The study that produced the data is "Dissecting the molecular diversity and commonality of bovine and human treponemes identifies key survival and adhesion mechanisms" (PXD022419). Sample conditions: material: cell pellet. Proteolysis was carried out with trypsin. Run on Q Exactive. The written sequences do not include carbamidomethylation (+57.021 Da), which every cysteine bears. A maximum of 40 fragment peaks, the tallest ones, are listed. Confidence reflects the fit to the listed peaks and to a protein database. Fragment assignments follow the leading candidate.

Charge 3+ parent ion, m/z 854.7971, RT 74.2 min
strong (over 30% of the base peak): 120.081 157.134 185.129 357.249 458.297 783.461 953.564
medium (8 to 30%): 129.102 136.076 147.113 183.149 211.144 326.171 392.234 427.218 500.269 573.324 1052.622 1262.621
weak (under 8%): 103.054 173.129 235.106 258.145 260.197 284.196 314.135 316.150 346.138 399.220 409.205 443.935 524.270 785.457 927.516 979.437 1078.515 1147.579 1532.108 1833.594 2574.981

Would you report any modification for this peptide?
No modification to report.

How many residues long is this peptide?
It contains 24 residues.

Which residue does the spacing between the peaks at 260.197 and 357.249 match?
The distance between the peaks is 97.052, which fits the residue mass of proline (P), 97.053.

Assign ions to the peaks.
y1 +K at 147.113 | y2 +I at 260.197 | y3 +P at 357.249 | y4 +T at 458.297 | y5 +D at 573.324 | y7 +PI at 783.461 | y7++ at 392.234 | y9 +GI at 953.564 | y10 +V at 1052.622 | b2 +AL at 185.129 | b3 +V at 284.196 | b4 +D at 399.220 | b5 +T at 500.269 | b9 at 927.516 | b12 +GYD at 1262.621 | y1-H2O at 129.102 | a2 at 157.134 | internal-IP-CO at 183.149 | internal-IP at 211.144 | internal-TVG at 258.145 | internal-DTP at 314.135 | internal-VDT at 316.150 | internal-PID at 326.171 | internal-PIDT at 427.218 | internal-PIDTP at 524.270 | imm F at 120.081 | imm Y at 136.076

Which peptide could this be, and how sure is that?
ALVDTLKADGYDFTVGIPIDTPIK (prob. 0.99)

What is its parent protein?
Cyclohex-1-ene-1-carbonyl-CoA dehydrogenase (FUT82_13575, A0A0B7GZ80, Treponema phagedenis), residues 420 to 443.

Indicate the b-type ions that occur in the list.
b2, b3, b4, b5, b9 and b12.

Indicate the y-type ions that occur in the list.
y1, y2, y3, y4, y5, y7, y9 and y10.

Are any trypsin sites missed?
No cut occurred after K7, so the count is 1.